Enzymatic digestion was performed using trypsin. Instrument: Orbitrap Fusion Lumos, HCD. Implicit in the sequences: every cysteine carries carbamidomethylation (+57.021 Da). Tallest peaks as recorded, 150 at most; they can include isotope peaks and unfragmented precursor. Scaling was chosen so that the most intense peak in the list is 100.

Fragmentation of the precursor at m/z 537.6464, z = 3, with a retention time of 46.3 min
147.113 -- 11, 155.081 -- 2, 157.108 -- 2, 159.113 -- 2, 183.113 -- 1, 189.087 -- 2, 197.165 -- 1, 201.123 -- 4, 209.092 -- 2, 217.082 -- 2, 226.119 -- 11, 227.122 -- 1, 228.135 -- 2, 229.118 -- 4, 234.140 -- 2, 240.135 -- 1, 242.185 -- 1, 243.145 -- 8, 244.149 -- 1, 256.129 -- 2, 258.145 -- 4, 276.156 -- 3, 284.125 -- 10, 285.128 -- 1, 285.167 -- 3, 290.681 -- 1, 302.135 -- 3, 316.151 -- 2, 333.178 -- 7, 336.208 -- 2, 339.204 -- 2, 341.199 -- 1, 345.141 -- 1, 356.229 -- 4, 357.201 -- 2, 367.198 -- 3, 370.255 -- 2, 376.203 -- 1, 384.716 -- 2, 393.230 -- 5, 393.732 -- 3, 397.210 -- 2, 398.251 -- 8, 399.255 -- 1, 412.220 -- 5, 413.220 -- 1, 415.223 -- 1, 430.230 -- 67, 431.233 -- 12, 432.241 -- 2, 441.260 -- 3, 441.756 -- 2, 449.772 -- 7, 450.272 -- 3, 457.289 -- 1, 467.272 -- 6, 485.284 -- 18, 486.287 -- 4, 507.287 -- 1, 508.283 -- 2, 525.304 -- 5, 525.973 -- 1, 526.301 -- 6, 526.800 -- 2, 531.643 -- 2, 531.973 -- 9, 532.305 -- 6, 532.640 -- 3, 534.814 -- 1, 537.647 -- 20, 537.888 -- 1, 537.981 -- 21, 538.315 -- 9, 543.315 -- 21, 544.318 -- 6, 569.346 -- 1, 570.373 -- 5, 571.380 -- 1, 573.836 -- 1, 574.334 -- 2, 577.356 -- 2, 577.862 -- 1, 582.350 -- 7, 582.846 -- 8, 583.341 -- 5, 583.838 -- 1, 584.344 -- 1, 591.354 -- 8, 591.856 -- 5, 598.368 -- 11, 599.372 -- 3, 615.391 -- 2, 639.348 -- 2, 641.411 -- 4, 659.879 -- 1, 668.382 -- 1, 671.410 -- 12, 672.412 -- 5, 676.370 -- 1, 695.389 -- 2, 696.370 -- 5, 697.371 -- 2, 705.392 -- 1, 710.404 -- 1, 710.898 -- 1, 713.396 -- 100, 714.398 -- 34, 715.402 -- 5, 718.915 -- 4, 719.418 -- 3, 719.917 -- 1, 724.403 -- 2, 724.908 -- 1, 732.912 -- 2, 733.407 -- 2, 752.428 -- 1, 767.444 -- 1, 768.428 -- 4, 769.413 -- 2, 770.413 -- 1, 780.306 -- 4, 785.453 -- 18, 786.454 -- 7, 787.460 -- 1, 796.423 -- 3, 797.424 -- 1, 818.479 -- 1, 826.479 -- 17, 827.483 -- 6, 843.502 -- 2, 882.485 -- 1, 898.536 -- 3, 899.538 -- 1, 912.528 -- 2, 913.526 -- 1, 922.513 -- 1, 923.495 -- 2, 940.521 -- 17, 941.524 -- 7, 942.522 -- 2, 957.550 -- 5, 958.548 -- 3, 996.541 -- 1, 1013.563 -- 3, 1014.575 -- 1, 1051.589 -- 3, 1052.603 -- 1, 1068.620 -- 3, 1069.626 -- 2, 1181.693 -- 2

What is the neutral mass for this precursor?
That works out to 1609.917 Da: (m/z − 1.00728) × 3.

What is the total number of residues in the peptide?
14 residues long.

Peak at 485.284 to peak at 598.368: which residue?
The gap equals 113.084 and corresponds to leucine or isoleucine (L/I), which has a residue mass of 113.084.

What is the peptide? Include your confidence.
RQLSLDINKLPGEK
ID confidence: almost certain, 99%
Other possibilities: n/a

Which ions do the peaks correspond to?
147.113 y(1), 155.081 internal PG, 183.113 internal LS-18, 201.123 internal LS, 228.135 internal IN, 229.118 internal LD, 234.140 b(4)-18^2, 242.185 internal KL, 243.145 b(4)^2, 258.145 y(2)-18, 276.156 y(2), 284.125 internal PGE, 285.128 internal PGE 13C, 285.167 b(2), 290.681 b(5)-18^2, 316.151 y(3)-17, 333.178 y(3), 336.208 y(6)^2, 356.229 internal INK, 357.201 b(6)^2, 370.255 a(3), 384.716 y(7)-17^2, 393.230 y(7)^2, 393.732 y(7)^2 13C, 397.210 internal LPGE, 398.251 b(3), 399.255 b(3) 13C, 412.220 y(4)-18, 413.220 y(4)-18 13C, 430.230 y(4), 431.233 y(4) 13C, 432.241 y(4) 13C2, 441.260 y(8)-17^2, 449.772 y(8)^2, 450.272 y(8)^2 13C, 457.289 a(4), 467.272 b(4)-18, 485.284 b(4), 486.287 b(4) 13C, 507.287 y(9)^2, 525.304 y(5)-18, 526.301 b(9)-17^2, 526.800 b(9)-17^2 13C, 531.643 prec-18^3, 531.973 prec-17^3, 532.305 prec-17^3 13C, 532.640 prec-17^3 13C2, 534.814 b(9)^2, 537.647 prec^3, 537.981 prec^3 13C, 538.315 prec^3 13C2, 543.315 y(5), 544.318 y(5) 13C, 570.373 a(5), 571.380 a(5) 13C, 582.350 b(10)-18^2, 582.846 b(10)-17^2, 591.354 b(10)^2, 591.856 b(10)^2 13C, 598.368 b(5), 599.372 b(5) 13C, 659.879 b(12)-17^2, 671.410 y(6), 672.412 y(6) 13C, 695.389 b(6)-18, 696.370 b(6)-17, 697.371 b(6)-17 13C, 713.396 b(6), 714.398 b(6) 13C, 715.402 b(6) 13C2, 718.915 y(13)-18^2, 719.418 y(13)-18^2 13C, 719.917 y(13)-18^2 13C2, 724.403 b(13)-17^2, 724.908 b(13)-17^2 13C, 732.912 b(13)^2, 733.407 b(13)^2 13C, 767.444 y(7)-18, 768.428 y(7)-17, 785.453 y(7), 786.454 y(7) 13C, 787.460 y(7) 13C2, 826.479 b(7), 827.483 b(7) 13C, 898.536 y(8), 899.538 y(8) 13C, 912.528 a(8), 913.526 a(8) 13C, 922.513 b(8)-18, 923.495 b(8)-17, 940.521 b(8), 941.524 b(8) 13C, 942.522 b(8) 13C2, 996.541 y(9)-17, 1013.563 y(9), 1014.575 y(9) 13C, 1051.589 b(9)-17, 1068.620 b(9), 1069.626 b(9) 13C, 1181.693 b(10)

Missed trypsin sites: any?
2 found, after R1 and K9.